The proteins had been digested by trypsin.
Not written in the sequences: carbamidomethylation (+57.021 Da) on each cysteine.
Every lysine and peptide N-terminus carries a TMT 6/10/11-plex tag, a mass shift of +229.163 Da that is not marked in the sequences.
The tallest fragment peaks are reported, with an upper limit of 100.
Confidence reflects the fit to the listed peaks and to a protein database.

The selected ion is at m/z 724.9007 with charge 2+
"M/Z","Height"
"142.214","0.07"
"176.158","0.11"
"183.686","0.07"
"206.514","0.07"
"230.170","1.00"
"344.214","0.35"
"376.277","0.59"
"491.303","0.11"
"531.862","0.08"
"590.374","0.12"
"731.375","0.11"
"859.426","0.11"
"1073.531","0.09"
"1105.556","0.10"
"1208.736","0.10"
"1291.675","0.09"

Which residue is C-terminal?
Lysine [K].

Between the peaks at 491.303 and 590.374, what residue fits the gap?
That is a gap of 99.071, so it matches valine (V) (residue mass 99.068).

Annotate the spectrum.
y1 = 376.277 | y2 = 491.303 | y3 = 590.374 | b1 = 344.214 | b4 = 731.375 | b5 = 859.426 | b7 = 1073.531 | tag ion = 230.170

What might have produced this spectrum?
NLCNQVDK (0.99)

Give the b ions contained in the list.
b1, b4, b5 and b7.